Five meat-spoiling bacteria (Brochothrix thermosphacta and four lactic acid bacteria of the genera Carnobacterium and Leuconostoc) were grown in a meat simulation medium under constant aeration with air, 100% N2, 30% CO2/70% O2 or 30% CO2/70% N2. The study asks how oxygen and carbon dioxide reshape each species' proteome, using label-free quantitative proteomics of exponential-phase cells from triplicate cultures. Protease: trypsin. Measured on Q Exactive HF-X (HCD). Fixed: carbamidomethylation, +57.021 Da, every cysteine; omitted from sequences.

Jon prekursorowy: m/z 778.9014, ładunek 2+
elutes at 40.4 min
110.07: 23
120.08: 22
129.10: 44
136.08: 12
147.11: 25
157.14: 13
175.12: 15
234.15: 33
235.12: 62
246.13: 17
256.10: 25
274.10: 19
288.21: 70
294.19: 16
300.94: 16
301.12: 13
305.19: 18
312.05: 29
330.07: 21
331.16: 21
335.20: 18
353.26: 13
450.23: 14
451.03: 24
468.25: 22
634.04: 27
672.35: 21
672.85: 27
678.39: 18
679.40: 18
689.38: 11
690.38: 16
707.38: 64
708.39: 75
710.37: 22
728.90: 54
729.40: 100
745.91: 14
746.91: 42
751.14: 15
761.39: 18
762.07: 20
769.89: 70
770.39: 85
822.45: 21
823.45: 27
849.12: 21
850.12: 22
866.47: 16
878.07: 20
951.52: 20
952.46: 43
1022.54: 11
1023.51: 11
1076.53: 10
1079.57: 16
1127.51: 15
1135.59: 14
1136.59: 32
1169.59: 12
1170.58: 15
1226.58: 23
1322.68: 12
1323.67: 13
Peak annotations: y1 +K = 147.11, y2 +S = 234.15, y3 +T = 335.20, y4 +D = 450.23, y11 = 1322.68, y12^2 +P = 710.37, b2 +HP = 235.12, b11 = 1323.67, y1-H2O = 129.10, b3-H2O = 331.16, parent-H2O^2 = 769.89, parent-NH3^2 = 770.39, immonium H = 110.07, immonium F = 120.08
Proposed peptide: HPNQEFIQIDTSK
Assignment confidence: very strong
Other candidates: none close
Precursor error: +16.2 ppm; Intensity explained: 27%; Bond coverage: 6 of 12; From protein: ATP-dependent Clp protease ATP-binding subunit ClpX (clpX, A0A1D2K6L5); Species: Brochothrix thermosphacta; Stretches of unproven order: N3-I9